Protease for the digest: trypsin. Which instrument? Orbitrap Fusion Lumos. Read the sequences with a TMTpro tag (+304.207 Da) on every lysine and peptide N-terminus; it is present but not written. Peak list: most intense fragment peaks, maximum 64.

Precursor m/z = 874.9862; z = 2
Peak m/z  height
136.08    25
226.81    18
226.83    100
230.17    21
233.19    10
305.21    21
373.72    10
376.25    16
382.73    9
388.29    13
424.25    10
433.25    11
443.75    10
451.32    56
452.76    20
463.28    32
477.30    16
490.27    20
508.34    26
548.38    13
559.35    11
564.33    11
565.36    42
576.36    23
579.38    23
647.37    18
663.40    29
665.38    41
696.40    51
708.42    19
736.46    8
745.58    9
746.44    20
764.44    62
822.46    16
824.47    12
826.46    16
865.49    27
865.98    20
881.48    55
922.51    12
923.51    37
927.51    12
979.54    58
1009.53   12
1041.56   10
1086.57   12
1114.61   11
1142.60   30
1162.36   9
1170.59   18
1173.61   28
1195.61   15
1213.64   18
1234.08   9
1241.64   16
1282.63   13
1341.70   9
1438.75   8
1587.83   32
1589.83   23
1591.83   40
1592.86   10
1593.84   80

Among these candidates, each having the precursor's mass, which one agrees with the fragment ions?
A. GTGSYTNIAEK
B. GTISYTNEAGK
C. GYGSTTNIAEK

GTISYTNEAGK, candidate B.

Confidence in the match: 99%
Fragment annotation:
Y immonium 136.08
cleaved tag 305.21
y1 451.32
b2 463.28
y2 508.34
a3 548.38
b3 576.36
y3 579.38
b4 663.40
y4 708.42
y5 822.46
b5 826.46
prec-H2O²⁺ 865.98
y6 923.51
b6 927.51
b7 1041.56
y7 1086.57
a8 1142.60
b8 1170.59
y8 1173.61
a9 1213.64
b9 1241.64